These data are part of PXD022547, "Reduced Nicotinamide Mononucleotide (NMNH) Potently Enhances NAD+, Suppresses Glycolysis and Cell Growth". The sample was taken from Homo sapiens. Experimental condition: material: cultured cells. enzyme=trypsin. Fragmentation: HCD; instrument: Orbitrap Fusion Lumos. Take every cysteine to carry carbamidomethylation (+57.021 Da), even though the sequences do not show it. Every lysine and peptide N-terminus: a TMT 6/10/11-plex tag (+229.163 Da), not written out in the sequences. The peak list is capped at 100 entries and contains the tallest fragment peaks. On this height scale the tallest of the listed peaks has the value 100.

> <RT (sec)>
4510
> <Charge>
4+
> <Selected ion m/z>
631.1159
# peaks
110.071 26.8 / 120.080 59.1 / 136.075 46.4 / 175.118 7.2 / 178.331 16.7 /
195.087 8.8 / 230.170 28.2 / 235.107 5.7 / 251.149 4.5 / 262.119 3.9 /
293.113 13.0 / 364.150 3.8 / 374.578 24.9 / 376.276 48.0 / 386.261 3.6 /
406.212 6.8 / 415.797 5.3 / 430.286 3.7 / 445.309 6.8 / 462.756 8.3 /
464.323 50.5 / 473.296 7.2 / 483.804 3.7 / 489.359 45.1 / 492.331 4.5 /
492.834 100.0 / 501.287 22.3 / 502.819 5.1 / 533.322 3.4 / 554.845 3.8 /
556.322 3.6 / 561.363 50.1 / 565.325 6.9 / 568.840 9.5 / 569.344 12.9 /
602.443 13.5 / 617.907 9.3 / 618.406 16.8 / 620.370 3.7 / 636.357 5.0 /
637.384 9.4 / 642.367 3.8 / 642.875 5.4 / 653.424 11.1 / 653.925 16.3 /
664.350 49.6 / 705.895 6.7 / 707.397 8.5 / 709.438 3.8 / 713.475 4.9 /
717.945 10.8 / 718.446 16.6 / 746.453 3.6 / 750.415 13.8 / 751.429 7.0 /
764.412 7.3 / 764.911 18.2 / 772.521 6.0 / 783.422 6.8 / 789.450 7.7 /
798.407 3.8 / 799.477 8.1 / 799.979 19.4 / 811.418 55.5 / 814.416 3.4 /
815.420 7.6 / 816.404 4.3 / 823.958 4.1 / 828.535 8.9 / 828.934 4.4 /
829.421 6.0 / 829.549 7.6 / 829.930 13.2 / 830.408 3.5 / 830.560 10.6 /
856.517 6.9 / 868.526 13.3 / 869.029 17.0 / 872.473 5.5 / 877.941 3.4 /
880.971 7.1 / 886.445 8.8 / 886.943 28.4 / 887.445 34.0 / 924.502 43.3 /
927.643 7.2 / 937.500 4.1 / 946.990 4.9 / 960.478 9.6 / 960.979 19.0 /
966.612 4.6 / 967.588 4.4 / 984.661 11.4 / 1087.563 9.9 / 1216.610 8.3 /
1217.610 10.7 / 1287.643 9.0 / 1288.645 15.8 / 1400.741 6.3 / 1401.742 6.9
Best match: DGVYFLYEALHGPPKK
Assignment confidence: 0.99
Formula: C112[13C]12H188N23[15N]3O29
Calculated monoisotopic mass: 2520.4349 Da
Cleavages seen: 12 of 15
Order not shown by the fragments: D1-V3, P14-K15
Peak assignments: {"376.276": "y1", "415.797": "y3++", "927.643": "y4", "464.323": "y4++", "984.661": "y5", "492.834": "y5++", "561.363": "y6++", "374.578": "y6+++", "617.907": "y7++", "653.424": "y8++", "717.945": "y9++", "799.477": "y10++", "533.322": "y10+++", "501.287": "b3", "664.350": "b4", "811.418": "b5", "924.502": "b6", "1087.563": "b7", "1216.610": "b8", "1287.643": "b9", "1400.741": "b10", "709.438": "y9-NH3++", "473.296": "a3", "636.357": "a4", "783.422": "a5", "195.087": "int(HG)", "251.149": "int(LH)", "293.113": "int(YE)", "364.150": "int(YEA)", "110.071": "immonium H", "120.080": "immonium F", "136.075": "immonium Y", "230.170": "whole tag", "653.925": "y8++ 13C", "718.446": "y9++ 13C", "1217.610": "b8 13C", "1401.742": "b10 13C"}